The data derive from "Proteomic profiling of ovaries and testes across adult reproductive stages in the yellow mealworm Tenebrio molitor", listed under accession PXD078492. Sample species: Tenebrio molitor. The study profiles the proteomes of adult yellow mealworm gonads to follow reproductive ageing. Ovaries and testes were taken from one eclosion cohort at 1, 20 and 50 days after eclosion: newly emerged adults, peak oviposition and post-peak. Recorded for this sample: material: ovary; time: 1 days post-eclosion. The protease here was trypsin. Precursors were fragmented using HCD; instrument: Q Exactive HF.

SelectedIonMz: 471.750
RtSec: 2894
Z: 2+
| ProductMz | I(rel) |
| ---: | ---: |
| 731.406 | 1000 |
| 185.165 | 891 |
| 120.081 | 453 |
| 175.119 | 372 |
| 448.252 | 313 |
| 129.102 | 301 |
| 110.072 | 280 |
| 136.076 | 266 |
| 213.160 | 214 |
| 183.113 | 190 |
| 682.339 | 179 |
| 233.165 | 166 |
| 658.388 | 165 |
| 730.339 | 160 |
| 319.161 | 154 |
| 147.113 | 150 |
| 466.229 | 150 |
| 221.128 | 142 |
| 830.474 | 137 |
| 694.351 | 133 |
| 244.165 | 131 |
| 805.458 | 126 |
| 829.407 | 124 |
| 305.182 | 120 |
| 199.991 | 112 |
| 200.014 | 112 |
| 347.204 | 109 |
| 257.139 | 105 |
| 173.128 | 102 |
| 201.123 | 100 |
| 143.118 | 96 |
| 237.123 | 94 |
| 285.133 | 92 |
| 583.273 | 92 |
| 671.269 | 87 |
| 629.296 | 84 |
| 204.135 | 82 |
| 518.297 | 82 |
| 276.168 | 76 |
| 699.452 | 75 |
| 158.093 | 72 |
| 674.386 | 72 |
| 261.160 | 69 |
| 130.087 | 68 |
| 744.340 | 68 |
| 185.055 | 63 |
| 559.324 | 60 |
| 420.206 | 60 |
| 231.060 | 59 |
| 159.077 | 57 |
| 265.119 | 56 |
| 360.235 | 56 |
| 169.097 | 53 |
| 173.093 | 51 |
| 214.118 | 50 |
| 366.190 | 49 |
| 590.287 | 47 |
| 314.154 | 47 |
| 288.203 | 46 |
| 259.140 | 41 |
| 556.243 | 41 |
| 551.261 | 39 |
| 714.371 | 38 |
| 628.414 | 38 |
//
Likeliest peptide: LVTYFD(cam)K (moderate)
Measured neutral mass: 941.485 Da
Peak identities: 120.081 -> immonium F; 129.102 -> y1-H2O; 130.087 -> y1-NH3; 136.076 -> immonium Y; 147.113 -> y1; 185.165 -> a2; 213.160 -> b2; 319.161 -> y2; 466.229 -> y3; 629.296 -> y4; 730.339 -> y5; 829.407 -> y6